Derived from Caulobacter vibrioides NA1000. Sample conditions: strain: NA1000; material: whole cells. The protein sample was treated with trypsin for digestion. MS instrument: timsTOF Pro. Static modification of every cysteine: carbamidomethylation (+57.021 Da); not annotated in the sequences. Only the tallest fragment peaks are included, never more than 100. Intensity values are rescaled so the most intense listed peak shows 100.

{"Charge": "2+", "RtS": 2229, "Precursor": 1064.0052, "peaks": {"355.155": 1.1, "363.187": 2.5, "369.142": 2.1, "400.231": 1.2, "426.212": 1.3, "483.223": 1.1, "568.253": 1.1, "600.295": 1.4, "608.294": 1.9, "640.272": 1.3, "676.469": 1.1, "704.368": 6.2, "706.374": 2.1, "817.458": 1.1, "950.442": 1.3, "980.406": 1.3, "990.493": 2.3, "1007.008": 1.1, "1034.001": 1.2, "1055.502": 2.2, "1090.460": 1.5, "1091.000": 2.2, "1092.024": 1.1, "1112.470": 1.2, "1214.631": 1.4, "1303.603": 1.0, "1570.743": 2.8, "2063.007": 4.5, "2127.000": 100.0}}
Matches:
1. DIKEQDVYM[Oxidation]GDIPLMTDK | 60%
Interpreted peaks: 363.187 y3, 704.368 y6, 817.458 y7, 1055.502 p-NH3²⁺, 2127.000 p